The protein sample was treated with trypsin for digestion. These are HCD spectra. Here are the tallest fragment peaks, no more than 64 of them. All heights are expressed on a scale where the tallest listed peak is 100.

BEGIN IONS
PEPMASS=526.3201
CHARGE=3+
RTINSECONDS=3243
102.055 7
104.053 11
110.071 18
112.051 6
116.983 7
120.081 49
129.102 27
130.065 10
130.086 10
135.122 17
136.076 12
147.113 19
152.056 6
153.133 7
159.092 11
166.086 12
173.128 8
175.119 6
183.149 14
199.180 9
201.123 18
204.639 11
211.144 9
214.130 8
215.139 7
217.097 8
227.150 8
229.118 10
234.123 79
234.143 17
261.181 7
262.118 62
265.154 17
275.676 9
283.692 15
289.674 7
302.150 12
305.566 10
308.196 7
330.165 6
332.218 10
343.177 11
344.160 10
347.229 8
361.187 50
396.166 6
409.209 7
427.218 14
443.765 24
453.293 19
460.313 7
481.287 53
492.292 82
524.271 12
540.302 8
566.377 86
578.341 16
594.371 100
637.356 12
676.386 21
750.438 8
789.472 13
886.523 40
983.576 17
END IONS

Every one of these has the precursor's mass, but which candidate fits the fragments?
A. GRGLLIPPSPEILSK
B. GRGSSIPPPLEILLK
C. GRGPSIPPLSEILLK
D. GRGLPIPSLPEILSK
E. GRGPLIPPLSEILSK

Answer: E

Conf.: 99%
Fragment matches: Imm-E (102.06), y1-18 (129.10), y1-17 (130.09), y1 (147.11), b2 (214.13), y2 (234.14), int. IPP (308.20), int. LSE (330.17), y3 (347.23), int. PLSE (427.22), y8(2+) (443.77), a5 (453.29), y4 (460.31), b5 (481.29), y9(2+) (492.29), int. PPLSE (524.27), int. PLSEI (540.30), a6 (566.38), b6 (594.37), int. PPLSEI (637.36), y6 (676.39), y7 (789.47), y8 (886.52), y9 (983.58)